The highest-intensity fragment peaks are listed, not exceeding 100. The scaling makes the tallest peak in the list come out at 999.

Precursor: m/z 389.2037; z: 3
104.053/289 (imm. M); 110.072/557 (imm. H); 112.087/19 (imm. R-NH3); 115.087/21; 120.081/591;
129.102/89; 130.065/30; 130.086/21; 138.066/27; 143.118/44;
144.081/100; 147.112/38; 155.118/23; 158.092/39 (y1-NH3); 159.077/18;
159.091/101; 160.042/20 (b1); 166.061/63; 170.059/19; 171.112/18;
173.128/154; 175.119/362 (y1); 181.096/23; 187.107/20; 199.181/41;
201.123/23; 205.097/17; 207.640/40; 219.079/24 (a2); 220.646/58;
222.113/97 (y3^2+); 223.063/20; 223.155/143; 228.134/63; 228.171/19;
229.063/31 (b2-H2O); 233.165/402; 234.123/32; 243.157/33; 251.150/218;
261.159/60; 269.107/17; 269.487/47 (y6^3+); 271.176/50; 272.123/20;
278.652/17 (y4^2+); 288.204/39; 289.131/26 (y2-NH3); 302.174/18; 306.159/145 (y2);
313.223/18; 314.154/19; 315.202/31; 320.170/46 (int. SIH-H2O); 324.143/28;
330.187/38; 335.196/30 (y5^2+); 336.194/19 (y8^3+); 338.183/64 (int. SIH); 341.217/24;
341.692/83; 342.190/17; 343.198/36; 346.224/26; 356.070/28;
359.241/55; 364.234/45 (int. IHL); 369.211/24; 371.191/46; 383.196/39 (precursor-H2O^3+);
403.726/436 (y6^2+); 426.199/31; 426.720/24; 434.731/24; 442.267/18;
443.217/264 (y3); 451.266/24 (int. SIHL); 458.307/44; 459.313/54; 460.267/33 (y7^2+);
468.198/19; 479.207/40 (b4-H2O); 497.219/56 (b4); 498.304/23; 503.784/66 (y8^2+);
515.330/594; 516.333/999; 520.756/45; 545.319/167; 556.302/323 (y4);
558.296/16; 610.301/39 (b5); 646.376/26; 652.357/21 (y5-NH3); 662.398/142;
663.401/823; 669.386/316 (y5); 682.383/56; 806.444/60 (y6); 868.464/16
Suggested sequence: [+27.9949]-MSIHLIHMR (85%) or something unlisted (15%)
Calculated monoisotopic mass: 1164.5896 Da
Precursor error: -0.3 ppm
Bond coverage: 8 of 8
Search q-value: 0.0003
Protein match: HIG1 domain family member 1A, mitochondrial (Higd1a, Q9JLR9)
Position in protein: 56-64
Species: Mus musculus

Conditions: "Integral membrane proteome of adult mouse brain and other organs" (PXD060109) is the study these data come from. Sample organism: Mus musculus. Experimental condition: genotype: wild type; material: heart; extract: integral membrane fraction (carbonate-extracted); time: adult. enzyme=trypsin.